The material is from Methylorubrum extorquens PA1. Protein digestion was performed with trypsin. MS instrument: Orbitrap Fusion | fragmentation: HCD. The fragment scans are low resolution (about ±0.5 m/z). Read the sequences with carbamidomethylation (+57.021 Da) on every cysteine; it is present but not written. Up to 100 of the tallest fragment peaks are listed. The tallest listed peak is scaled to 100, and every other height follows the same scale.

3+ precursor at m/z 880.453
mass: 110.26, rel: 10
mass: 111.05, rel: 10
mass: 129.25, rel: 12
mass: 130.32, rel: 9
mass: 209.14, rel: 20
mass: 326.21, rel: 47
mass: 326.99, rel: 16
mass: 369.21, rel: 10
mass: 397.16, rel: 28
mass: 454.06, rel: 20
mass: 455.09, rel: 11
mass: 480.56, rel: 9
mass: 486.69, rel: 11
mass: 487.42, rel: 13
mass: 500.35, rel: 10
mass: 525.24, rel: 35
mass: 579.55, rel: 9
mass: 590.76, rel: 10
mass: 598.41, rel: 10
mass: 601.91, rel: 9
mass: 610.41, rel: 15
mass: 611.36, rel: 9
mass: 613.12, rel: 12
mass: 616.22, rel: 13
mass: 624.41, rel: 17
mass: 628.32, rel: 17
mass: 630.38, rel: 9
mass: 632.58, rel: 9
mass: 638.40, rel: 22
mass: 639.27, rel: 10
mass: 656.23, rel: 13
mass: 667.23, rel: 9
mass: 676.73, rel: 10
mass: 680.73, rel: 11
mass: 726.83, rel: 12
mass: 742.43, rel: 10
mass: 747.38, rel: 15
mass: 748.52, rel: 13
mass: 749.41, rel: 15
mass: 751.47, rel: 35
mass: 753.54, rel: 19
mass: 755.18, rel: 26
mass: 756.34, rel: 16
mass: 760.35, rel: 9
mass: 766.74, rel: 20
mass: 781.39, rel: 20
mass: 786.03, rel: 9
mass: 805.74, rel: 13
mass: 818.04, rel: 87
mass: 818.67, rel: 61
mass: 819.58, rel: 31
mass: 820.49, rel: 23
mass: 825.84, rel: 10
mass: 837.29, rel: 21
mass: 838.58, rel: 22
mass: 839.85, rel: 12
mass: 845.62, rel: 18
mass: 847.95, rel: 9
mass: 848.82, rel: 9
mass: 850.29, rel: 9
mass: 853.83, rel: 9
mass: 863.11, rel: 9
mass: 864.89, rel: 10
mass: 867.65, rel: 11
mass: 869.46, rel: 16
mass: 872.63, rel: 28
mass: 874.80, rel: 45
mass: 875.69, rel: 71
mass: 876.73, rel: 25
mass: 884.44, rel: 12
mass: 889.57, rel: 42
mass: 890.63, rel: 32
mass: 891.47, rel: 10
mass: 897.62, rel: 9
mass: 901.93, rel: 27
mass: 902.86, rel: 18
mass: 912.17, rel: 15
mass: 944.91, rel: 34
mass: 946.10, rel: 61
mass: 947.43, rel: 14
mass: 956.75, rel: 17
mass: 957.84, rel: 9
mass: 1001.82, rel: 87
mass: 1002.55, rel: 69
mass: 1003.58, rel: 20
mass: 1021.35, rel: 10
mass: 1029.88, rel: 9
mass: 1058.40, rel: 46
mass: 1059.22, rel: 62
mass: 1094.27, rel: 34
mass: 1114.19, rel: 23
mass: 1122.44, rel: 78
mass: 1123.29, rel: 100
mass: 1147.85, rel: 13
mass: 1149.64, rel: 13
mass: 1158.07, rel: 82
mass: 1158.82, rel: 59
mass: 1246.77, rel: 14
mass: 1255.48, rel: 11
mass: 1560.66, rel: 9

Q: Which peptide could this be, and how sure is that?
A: MGHAGAIISGGKGGAEDKIAAMEAAGIR
Certainty: 99%

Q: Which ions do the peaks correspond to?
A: [(818.04, "y26+++"), (1001.82, "y21++"), (1158.07, "y25++"), (1122.44, "y24++"), (875.69, "b19++"), (1002.55, "y10+"), (326.21, "b3+"), (1058.40, "y22++"), (874.80, "precursor-H2O+++"), (889.57, "y9+"), (525.24, "b6+"), (751.47, "b8+"), (944.91, "y20++"), (397.16, "b4+"), (838.58, "b9+"), (638.40, "b7+"), (1003.58, "y10+ isotope"), (747.38, "y7+"), (487.42, "y5+"), (639.27, "b7+ isotope"), (110.26, "H immonium"), (369.21, "a4+")]

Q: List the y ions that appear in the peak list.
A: y5, y7, y9, y10, y20, y21, y22, y24, y25 and y26.